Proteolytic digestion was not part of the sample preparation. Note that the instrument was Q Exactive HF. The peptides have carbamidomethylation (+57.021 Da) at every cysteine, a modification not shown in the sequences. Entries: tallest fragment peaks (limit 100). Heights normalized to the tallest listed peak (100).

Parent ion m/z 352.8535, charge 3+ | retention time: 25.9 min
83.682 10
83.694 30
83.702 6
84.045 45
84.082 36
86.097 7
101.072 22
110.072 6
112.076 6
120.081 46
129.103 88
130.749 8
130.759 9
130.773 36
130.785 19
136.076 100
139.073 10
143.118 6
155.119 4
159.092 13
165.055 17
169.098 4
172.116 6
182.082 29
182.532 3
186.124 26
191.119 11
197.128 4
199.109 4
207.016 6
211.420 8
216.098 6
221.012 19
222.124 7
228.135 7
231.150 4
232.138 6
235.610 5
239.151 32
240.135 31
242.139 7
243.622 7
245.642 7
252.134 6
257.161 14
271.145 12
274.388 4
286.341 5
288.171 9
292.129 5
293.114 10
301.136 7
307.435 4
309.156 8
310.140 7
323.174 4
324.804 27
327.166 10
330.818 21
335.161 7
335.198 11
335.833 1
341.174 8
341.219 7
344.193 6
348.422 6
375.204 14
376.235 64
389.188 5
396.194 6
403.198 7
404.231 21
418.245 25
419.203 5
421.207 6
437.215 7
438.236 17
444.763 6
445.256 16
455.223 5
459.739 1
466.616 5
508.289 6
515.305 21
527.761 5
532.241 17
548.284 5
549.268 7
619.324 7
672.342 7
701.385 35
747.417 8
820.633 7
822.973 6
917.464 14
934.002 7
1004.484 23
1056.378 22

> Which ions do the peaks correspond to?
imm(Y) = 136.076 | a4 = 376.235 | imm(F) = 120.081 | imm(Q-NH3) = 84.045 | imm(K-NH3) = 84.082 | b3-H2O = 239.151 | b3-NH3 = 240.135 | y1 = 182.082 | b2 = 186.124 | imm(Q) = 101.072 | b4 = 404.231 | y3 = 438.236 | b3 = 257.161 | y2-NH3 = 293.114 | y5(2+) = 327.166 | b7 = 747.417 | b6 = 619.324 | y2 = 310.140 | y4-NH3 = 549.268 | y3-NH3 = 421.207 | internal SQK = 344.193 | y4-H2O = 548.284 | y2-H2O = 292.129 | b2-NH3 = 169.098

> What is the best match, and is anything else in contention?
GKAFSQKQY, probability 0.99

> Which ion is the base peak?
The identity of the m/z 136.076 peak is imm(Y): the immonium ion of tyrosine.